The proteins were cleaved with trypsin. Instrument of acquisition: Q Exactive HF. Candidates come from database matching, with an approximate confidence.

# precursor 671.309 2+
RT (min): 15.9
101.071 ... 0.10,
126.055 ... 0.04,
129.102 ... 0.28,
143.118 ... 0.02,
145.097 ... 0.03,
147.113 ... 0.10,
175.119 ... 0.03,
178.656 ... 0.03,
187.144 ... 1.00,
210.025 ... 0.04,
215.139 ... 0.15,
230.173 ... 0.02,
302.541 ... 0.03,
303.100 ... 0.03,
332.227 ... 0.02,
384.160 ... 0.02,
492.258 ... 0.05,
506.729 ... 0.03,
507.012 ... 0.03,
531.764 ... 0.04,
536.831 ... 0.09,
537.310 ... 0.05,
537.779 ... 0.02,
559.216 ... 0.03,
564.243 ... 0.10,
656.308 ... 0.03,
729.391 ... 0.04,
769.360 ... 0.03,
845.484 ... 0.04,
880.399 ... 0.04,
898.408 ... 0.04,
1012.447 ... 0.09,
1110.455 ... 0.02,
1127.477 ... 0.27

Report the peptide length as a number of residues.
Peptide length = 11 residues.

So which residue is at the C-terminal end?
It is lysine (K).

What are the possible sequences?
TIDDQNYC[Carbamidomethyl]GKK - 0.99

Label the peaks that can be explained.
| m/z | ion |
|---|---|
| 187.144 | a2 |
| 129.102 | y1-H2O |
| 1127.477 | y9 |
| 215.139 | b2 |
| 564.243 | y9++ |
| 147.113 | y1 |
| 101.071 | imm Q |
| 1012.447 | y8 |
| 492.258 | y4 |
| 880.399 | y7-NH3 |
| 506.729 | y8++ |
| 769.360 | y6 |
| 1110.455 | y9-NH3 |
| 332.227 | y3 |

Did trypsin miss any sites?
Count: 1. Location: after K10.

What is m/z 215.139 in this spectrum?
m/z 215.139 is due to b2, that is, the first 2 residues (TI), charge 1+.